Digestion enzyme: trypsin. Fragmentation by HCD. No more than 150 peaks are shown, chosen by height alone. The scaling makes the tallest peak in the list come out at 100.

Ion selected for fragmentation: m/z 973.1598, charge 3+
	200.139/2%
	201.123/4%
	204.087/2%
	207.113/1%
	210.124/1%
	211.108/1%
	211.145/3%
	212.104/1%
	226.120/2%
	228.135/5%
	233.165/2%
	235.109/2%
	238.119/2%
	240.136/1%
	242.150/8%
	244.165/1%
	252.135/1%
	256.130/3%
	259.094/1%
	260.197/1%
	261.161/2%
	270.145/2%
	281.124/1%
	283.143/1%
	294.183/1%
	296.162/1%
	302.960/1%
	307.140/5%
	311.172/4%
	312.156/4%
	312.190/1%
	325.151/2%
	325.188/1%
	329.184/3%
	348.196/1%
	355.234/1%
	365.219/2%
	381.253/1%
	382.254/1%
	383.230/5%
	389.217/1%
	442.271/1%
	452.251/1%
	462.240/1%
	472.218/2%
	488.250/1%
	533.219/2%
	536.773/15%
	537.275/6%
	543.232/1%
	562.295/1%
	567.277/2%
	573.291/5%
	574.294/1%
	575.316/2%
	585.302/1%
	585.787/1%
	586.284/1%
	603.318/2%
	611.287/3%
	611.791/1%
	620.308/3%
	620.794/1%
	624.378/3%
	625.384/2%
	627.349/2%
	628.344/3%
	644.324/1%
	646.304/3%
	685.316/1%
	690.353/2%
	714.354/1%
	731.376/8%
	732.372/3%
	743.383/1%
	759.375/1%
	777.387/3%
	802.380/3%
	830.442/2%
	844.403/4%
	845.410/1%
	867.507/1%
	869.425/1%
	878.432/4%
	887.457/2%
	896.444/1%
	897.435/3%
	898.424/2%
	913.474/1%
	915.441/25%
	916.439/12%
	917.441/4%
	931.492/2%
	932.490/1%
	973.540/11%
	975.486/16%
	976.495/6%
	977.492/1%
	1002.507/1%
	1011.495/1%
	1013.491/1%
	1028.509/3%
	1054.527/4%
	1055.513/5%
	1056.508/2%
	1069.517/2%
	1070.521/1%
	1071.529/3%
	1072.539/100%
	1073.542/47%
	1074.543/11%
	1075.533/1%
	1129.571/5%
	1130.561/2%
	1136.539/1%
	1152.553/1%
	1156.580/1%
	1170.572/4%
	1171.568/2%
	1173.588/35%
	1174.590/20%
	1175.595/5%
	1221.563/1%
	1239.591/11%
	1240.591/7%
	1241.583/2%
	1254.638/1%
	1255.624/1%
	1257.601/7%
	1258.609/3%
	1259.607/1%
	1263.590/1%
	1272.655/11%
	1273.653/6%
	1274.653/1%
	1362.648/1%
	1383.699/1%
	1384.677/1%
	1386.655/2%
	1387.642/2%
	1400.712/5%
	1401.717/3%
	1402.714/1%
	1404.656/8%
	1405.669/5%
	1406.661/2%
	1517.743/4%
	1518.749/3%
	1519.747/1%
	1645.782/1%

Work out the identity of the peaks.
562.295 (y5) | 690.353 (y6 +Q) | 777.387 (y7 +S) | 878.432 (y8 +T) | 975.486 (y9 +P) | 488.250 (y9²⁺) | 1072.539 (y10 +P) | 536.773 (y10²⁺) | 1173.588 (y11 +T) | 1272.655 (y12 +V) | 1400.712 (y13 +Q) | 869.425 (y25³⁺) | 211.145 (b2 +LP) | 312.190 (b3 +T) | 383.230 (b4 +A) | 627.349 (b6 +PF) | 844.403 (b8 +GC[Carbamidomethyl]) | 915.441 (b9 +A) | 1069.517 (b11 +PG) | 1170.572 (b12 +T) | 1257.601 (b13 +S) | 1404.656 (b14 +F) | 1517.743 (b15 +L) | 759.375 (y7-H2O) | 1054.527 (y10-H2O) | 1055.513 (y10-NH3) | 1254.638 (y12-H2O) | 1255.624 (y12-NH3) | 1383.699 (y13-NH3) | 294.183 (b3-H2O) | 365.219 (b4-H2O) | 897.435 (b9-H2O) | 1152.553 (b12-H2O) | 1239.591 (b13-H2O) | 1386.655 (b14-H2O) | 355.234 (a4) | 200.139 (QV-CO internal) | 201.123 (VT internal) | 207.113 (SF-CO internal) | 226.120 (APG internal) | 228.135 (QV internal) | 233.165 (FL-CO internal) | 235.109 (SF internal) | 238.119 (PGT-H2O internal) | 242.150 (LQ internal) | 252.135 (PTA-H2O internal) | 256.130 (PGT internal) | 261.161 (FL internal) | 270.145 (PTA internal) | 296.162 (TPP internal) | 311.172 (QVT-H2O internal) | 329.184 (QVT internal) | 389.217 (FLQ internal) | 533.219 (PFGC[Carbamidomethyl]A internal) | 603.318 (PGTSFL internal) | 537.275 (y10²⁺ iso1) | 845.410 (b8 iso1) | 916.439 (b9 iso1) | 917.441 (b9 iso2) | 976.495 (y9 iso1) | 977.492 (y9 iso2) | 1056.508 (y10-NH3 iso1) | 1070.521 (b11 iso1) | 1073.542 (y10 iso1) | 1074.543 (y10 iso2) | 1171.568 (b12 iso1) | 1174.590 (y11 iso1) | 1175.595 (y11 iso2) | 1240.591 (b13-H2O iso1) | 1241.583 (b13-H2O iso2) | 1258.609 (b13 iso1) | 1259.607 (b13 iso2) | 1273.653 (y12 iso1) | 1274.653 (y12 iso2) | 1401.717 (y13 iso1) | 1402.714 (y13 iso2) | 1405.669 (b14 iso1) | 1406.661 (b14 iso2) | 1518.749 (b15 iso1) | 1519.747 (b15 iso2)

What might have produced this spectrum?
LPTAPFGC[Carbamidomethyl]APGTSFLQVTPPTSQNTTAR (99%)